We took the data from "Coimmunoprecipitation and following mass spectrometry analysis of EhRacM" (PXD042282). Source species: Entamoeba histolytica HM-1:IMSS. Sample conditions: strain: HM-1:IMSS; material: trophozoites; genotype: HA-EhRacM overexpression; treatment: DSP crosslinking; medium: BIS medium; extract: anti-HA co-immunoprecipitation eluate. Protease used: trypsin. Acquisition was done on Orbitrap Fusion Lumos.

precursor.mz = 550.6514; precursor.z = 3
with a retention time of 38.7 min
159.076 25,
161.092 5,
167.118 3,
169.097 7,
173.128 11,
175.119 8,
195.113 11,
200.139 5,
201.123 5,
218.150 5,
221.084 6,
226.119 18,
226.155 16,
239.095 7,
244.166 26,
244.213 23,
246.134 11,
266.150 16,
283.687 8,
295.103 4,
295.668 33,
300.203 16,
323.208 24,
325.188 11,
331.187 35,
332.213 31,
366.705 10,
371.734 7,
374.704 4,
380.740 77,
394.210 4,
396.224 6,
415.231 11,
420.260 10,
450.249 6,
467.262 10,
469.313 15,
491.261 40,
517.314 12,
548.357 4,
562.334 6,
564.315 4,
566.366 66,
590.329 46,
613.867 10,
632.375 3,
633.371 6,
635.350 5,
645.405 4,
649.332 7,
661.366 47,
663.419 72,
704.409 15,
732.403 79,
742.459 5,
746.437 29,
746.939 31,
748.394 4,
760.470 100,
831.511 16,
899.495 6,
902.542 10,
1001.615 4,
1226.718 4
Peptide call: SAPPAPQVAAPPPPKPK
Confidence: 99%
Elemental formula: C77H124N20O20; Monoisotopic mass: 1648.9301 Da; Precursor error: +1.4 ppm; Share of listed intensity explained: 66%; Cleavages seen: 10 of 16; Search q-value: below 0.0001; Protein match: Unconventional myosin IB (EHI_110810, C4LUC7); Stretches of unproven order: S1-A2, P3-A5, P6-Q7, P14-K15, P16-K17
Peak annotations: 159.076: b2, 167.118: int. PP-CO, 169.097: int. AP, 195.113: int. PP, 226.119: int. PQ, 226.155: y2-H2O, 244.166: y2, 266.150: int. APP, 283.687: y5(2+), 323.208: int. PPK, 325.188: int. PQV, 332.213: y6(2+), 380.740: y7(2+), 394.210: int. PAPQ, 396.224: int. APQV, 420.260: int. PPPK, 467.262: int. PQVAA, 469.313: y4, 491.261: int. PPAPQ, 517.314: int. PPPPK, 564.315: int. PAPQVA, 566.366: y5, 590.329: int. PPAPQV, 613.867: y12(2+), 649.332: b7, 663.419: y6, 746.437: y15(2+), 746.939: y15(2+) isotope, 748.394: b8, 760.470: y7, 831.511: y8, 902.542: y9, 1001.615: y10, 1226.718: y12